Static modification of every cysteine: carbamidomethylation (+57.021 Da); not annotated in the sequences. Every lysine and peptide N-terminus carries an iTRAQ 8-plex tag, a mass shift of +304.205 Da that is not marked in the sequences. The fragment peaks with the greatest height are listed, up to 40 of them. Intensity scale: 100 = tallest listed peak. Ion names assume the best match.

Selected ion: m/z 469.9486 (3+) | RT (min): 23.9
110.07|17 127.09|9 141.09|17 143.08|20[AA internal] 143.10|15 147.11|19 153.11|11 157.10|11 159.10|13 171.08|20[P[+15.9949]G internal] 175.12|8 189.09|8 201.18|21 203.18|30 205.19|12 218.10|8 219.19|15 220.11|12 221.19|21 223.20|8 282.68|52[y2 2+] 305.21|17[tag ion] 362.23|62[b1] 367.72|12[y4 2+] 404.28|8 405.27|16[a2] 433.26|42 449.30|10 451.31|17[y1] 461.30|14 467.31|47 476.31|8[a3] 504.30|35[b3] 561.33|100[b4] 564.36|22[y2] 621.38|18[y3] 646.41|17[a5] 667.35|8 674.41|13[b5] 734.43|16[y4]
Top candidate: GAAGLP[+15.9949]GP[+15.9949]K, highly likely, 90%
PTMs: oxidation on P6 and oxidation on P8
Calculated monoisotopic mass: 1406.8343 Da
Mass error: -7.3 ppm
Bond coverage: 7 of 8
Species: Sus scrofa
Precursor neutral mass: 1406.824 Da
Residues whose order the peaks leave open: none

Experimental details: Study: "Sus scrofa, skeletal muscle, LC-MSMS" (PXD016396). This sample is of Sus scrofa domesticus origin. Experimental condition: run type: fraction series; strain: Duroc x Landrace x Large White crossbred; material: longissimus dorsi skeletal muscle; multiplexed diets: control (1.31% lysine), lysine deficiency (0.83% lysine), lysine rescue, pooled reference; fraction: 14. Cleaved with trypsin. MS2 spectra: HCD, acquired on Orbitrap Fusion.